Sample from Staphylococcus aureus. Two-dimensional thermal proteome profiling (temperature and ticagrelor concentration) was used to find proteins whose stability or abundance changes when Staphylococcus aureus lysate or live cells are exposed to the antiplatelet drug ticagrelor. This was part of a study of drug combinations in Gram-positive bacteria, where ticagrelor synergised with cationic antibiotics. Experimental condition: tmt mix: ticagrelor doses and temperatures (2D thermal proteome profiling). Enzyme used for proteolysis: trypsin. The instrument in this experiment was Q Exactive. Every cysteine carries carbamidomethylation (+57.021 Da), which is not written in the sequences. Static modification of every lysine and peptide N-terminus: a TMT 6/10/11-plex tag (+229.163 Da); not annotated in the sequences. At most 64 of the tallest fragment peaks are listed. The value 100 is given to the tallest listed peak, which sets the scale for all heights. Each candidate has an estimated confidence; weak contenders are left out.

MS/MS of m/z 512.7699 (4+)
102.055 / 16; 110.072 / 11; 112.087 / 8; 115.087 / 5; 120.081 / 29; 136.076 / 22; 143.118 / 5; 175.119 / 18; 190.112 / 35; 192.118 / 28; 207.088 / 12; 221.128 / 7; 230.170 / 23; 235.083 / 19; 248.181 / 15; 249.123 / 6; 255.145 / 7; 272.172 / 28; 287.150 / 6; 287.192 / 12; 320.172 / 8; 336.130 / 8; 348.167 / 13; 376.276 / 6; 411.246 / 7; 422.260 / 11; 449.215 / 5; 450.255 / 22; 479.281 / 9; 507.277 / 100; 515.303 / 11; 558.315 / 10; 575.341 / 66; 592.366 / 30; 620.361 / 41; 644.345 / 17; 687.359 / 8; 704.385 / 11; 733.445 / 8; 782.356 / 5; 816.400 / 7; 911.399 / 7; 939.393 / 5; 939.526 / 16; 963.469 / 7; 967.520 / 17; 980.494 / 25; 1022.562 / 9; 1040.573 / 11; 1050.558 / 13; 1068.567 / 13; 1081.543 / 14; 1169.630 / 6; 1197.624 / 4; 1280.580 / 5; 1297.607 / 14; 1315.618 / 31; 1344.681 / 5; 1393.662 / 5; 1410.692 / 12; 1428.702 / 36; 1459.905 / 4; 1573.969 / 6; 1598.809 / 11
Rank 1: GYGIIN[-17.0265]HTFEEFRPR (confidence 75%) or none of these (confidence 25%)
Measured neutral mass: 2047.050 Da
Peak annotations: y1+ = 175.119; y2+ = 272.172; y4+ = 575.341; y5+ = 704.385; y7+ = 980.494; y8+ = 1081.543; y10+ = 1315.618; y11+ = 1428.702; y13+ = 1598.809; b1+ = 287.192; b2+ = 450.255; b3+ = 507.277; b4+ = 620.361; b5+ = 733.445; b7+ = 967.520; b8+ = 1068.567; b10+ = 1344.681; y2-NH3+ = 255.145; y3-NH3+ = 411.246; y4-NH3+ = 558.315; y5-NH3+ = 687.359; y6-NH3+ = 816.400; y7-NH3+ = 963.469; y10-H2O+ = 1297.607; y11-H2O+ = 1410.692; b8-H2O+ = 1050.558; b9-H2O+ = 1197.624; a2+ = 422.260; a3+ = 479.281; a4+ = 592.366; a7+ = 939.526; a8+ = 1040.573; N[-17.0265]H-CO internal = 207.088; TF-CO internal = 221.128; N[-17.0265]H internal = 235.083; TF internal = 249.123; N[-17.0265]HT internal = 336.130; IN[-17.0265]H internal = 348.167; IN[-17.0265]HT internal = 449.215; immonium E = 102.055; immonium H = 110.072; immonium R-NH3 = 112.087; immonium F = 120.081; immonium Y = 136.076; intact tag = 230.170